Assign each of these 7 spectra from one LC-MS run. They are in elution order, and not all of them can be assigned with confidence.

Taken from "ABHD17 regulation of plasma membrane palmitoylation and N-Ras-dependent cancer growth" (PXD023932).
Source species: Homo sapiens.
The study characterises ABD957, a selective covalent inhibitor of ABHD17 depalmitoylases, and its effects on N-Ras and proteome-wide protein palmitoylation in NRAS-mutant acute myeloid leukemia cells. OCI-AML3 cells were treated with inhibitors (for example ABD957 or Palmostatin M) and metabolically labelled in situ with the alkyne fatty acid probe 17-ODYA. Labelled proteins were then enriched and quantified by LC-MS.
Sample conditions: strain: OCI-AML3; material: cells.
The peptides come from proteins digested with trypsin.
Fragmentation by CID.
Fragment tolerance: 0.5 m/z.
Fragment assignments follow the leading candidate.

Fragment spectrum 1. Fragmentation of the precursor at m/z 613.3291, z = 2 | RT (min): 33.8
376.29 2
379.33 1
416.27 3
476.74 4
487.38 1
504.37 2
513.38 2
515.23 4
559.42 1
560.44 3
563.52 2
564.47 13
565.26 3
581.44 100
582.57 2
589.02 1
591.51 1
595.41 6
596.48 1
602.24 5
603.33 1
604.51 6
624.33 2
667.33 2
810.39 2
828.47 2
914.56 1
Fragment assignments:
| m/z | ion |
|---|---|
| 604.51 | precursor-H2O^2 |
| 602.24 | b4 |
| 416.27 | b2 |
| 624.33 | y3 |
| 810.39 | y5 |
| 376.29 | y1 |
| 603.33 | b4+i |
Peptide matches: {"(+229.16)-ADADTM(+15.99)K(+229.16)": "good"}
Mass error: +0.9 ppm
Observed mass: 1224.644 Da
Residues whose order the peaks leave open: A1-D2, A3-D4, T5-M6

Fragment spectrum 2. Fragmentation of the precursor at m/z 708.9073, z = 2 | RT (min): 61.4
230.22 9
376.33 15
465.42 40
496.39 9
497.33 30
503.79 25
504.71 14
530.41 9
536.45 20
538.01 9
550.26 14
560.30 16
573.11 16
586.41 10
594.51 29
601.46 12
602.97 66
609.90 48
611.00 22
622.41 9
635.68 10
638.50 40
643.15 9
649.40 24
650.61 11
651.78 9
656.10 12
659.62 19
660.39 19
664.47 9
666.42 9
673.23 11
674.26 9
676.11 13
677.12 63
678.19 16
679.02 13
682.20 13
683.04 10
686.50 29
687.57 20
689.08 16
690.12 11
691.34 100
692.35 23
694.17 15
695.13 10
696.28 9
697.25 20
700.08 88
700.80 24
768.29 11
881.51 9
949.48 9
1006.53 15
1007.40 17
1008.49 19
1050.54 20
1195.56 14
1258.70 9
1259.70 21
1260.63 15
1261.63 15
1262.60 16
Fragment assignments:
| m/z | ion |
|---|---|
| 700.08 | precursor-H2O^2 |
| 649.40 | y3 |
| 1050.54 | y7 |
| 536.45 | y2 |
| 376.33 | y1 |
| 768.29 | b5 |
| 881.51 | b6 |
| 949.48 | y6 |
Peptide matches: {"(+229.16)-HTNSVIC(+57.02)K(+229.16)": "good"}
Mass error: +2.8 ppm
Observed mass: 1415.800 Da
Residues whose order the peaks leave open: N3-V5

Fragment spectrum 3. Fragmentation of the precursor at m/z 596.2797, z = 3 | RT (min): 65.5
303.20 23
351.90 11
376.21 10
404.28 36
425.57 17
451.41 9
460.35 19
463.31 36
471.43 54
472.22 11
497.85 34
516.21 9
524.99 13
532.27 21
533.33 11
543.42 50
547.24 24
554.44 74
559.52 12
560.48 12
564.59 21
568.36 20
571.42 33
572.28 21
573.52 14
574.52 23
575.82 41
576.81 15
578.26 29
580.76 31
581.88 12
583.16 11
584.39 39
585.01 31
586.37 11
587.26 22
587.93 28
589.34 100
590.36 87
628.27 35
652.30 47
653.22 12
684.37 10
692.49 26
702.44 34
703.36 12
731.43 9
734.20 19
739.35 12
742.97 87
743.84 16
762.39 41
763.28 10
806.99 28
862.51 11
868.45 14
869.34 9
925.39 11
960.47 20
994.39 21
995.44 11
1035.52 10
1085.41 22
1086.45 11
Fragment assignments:
| m/z | ion |
|---|---|
| 589.34 | y6 |
| 742.97 | b12^2 |
| 543.42 | b8^2 |
| 652.30 | b4 |
| 762.39 | b13-H2O^2 |
| 404.28 | y4 |
| 463.31 | b7^2 |
| 628.27 | b10^2 |
| 702.44 | y7 |
| 806.99 | b14^2 |
| 692.49 | b11^2 |
| 303.20 | y3 |
| 1085.41 | b8 |
| 532.27 | y5 |
| 568.36 | y11^2 |
| 460.35 | y9^2 |
| 868.45 | b6 |
| 524.99 | y10^2 |
| 739.35 | b5 |
| 653.22 | b4+i |
| 703.36 | y7+i |
| 862.51 | y8 |
| 1086.45 | b8+i |
| 925.39 | b7 |
| 351.90 | y7^2 |
| 869.34 | b6+i |
Peptide matches: {"(+229.16)-GDSYSEGC(+57.02)LGQTGAR": "firm"}
Mass error: +1.0 ppm
Observed mass: 1785.817 Da
Residues whose order the peaks leave open: G1-Y4, G13-A14

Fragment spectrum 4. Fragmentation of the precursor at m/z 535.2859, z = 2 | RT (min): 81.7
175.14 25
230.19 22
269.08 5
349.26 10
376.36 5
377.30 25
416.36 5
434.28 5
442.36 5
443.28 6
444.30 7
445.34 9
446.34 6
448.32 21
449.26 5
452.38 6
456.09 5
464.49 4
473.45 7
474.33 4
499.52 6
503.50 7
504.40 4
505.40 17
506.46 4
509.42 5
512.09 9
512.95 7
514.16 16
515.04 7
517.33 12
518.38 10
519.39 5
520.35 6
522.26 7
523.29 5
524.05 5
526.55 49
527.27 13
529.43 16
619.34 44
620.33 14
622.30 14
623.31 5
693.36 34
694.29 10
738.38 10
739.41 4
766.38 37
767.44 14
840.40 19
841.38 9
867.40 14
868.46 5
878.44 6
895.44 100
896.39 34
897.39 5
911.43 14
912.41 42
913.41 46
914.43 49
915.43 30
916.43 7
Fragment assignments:
| m/z | ion |
|---|---|
| 895.44 | b6 |
| 526.55 | precursor-H2O^2 |
| 619.34 | b4 |
| 766.38 | b5 |
| 896.39 | b6+i |
| 693.36 | y6 |
| 175.14 | y1 |
| 377.30 | b1 |
| 448.32 | b2 |
| 505.40 | b3 |
| 620.33 | b4+i |
| 622.30 | y5 |
| 767.44 | b5+i |
| 349.26 | a1 |
| 694.29 | y6+i |
| 878.44 | b6-NH3 |
| 434.28 | y3-NH3 |
| 623.31 | y5+i |
| 449.26 | b2+i |
| 506.46 | b3+i |
Peptide matches: {"(+229.16)-FAGNFER": "firm"}
Mass error: +1.6 ppm
Observed mass: 1068.557 Da
Residues whose order the peaks leave open: none

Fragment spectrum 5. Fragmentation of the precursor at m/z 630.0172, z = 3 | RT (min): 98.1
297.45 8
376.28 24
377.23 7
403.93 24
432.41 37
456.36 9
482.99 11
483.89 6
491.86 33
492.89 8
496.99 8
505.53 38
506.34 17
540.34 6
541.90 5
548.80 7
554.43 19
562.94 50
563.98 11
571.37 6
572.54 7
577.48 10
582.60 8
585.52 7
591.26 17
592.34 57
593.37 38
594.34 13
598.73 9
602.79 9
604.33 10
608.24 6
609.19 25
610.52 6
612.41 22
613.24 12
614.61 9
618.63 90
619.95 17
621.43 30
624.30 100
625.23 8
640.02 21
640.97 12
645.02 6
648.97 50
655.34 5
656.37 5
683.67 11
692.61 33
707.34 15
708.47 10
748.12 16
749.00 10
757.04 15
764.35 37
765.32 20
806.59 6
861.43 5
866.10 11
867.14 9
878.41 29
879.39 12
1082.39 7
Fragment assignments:
| m/z | ion |
|---|---|
| 624.30 | precursor-H2O^3 |
| 592.34 | y3 |
| 648.97 | b10^2 |
| 562.94 | b8^2 |
| 505.53 | b7^2 or y2 |
| 764.35 | y5 |
| 432.41 | b6^2 |
| 692.61 | b11^2 |
| 878.41 | y6 |
| 403.93 | b5^2 |
| 376.28 | y1 |
| 640.02 | b10-H2O^2 or y10-NH3^2 |
| 765.32 | y5+i |
| 591.26 | b9^2 |
| 757.04 | b12^2 |
| 707.34 | y4 |
| 879.39 | y6+i |
| 598.73 | y9^2 |
| 456.36 | b2 |
| 1082.39 | y8 |
| 377.23 | y1+i |
| 806.59 | b5 |
| 861.43 | y6-NH3 |
| 541.90 | y8^2 |
Peptide matches: {"(+229.16)-ILHVNGFNGDSEK(+229.16)": "firm"}
Mass error: +2.2 ppm
Observed mass: 1887.030 Da
Residues whose order the peaks leave open: I1-L2, H3-V4

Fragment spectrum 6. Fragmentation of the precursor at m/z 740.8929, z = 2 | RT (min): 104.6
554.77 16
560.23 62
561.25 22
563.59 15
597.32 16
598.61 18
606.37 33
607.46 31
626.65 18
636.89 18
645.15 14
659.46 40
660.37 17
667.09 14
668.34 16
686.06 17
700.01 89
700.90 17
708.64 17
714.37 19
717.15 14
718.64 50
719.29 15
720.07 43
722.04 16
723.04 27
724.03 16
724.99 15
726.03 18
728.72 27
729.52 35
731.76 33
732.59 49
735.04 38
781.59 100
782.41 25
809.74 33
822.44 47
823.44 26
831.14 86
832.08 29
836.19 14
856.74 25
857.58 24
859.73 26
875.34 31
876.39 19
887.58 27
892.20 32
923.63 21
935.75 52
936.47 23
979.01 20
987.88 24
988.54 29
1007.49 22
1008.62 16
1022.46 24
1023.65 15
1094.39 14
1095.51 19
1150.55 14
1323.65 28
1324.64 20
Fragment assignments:
| m/z | ion |
|---|---|
| 735.04 | y6 |
| 606.37 | y5 |
| 731.76 | precursor-H2O^2 |
| 875.34 | b5 |
| 1022.46 | y8 or b6 |
| 876.39 | b5+i |
| 645.15 | b3 |
| 1150.55 | y9 |
| 836.19 | y7 |
Peptide matches: {"(+229.16)-TQWTEFNGIR": "good"}
Mass error: +2.7 ppm
Observed mass: 1479.771 Da
Residues whose order the peaks leave open: Q2-W3, F6-R10

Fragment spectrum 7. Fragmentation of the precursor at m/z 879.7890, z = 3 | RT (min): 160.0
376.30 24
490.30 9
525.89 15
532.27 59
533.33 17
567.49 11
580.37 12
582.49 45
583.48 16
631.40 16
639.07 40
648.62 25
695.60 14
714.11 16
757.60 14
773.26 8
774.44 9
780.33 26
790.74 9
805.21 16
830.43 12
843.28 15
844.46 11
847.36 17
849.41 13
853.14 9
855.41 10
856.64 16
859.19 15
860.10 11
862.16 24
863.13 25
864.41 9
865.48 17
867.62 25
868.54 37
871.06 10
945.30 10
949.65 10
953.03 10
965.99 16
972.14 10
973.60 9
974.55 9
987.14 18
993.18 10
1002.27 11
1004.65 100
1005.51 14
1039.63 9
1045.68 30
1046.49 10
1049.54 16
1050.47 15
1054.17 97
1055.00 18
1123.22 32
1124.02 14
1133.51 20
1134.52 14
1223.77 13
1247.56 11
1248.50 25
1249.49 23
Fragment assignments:
| m/z | ion |
|---|---|
| 582.49 | b8^2 |
| 639.07 | b9^2 |
| 1248.50 | y10 |
| 1249.49 | y10+i |
| 1133.51 | y9 |
| 987.14 | b15^2 |
| 865.48 | b13^2 |
| 856.64 | b13-H2O^2 |
| 1134.52 | y9+i |
| 695.60 | b10^2 |
| 567.49 | y9^2 |
Peptide matches: {"(+229.16)-ATDYPC(+57.02)LLILDPQNEFETLR": "tentative"}
Observed mass: 2636.345 Da